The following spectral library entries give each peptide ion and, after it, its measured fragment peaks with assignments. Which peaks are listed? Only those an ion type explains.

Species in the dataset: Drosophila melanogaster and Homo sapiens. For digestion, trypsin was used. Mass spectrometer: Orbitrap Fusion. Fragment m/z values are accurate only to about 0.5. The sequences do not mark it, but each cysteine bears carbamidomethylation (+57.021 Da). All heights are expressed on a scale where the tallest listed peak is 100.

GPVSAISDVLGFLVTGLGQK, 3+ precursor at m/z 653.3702
120.11:90 "immonium F" / 127.03:8 "a_2" / 147.09:10 "y_1" / 155.02:15 "b_2" / 254.15:9 "b_3"
332.17:30 "y_3" / 412.14:8 "b_5" / 445.25:10 "y_4" / 502.22:54 "y_5" / 503.18:14 "y_5+i"
525.25:14 "b_6" / 586.22:7 "y_6-17" / 603.28:100 "y_6" / 604.27:31 "y_6+i" / 702.33:93 "y_7"
703.31:40 "y_7+i" / 727.23:17 "b_8" / 728.32:8 "b_8+i" / 808.24:8 "b_9-18" / 815.36:36 "y_8"
816.37:19 "y_8+i" / 826.32:23 "b_9" / 827.27:11 "b_9+i" / 962.44:10 "y_9" / 978.42:7 "b_11-18"
996.37:26 "b_11" / 997.41:18 "b_11+i" / 1019.48:39 "y_10" / 1020.45:23 "y_10+i" / 1132.57:7 "y_11"
1143.47:15 "b_12" / 1144.48:12 "b_12+i"
How sure: very high, 99%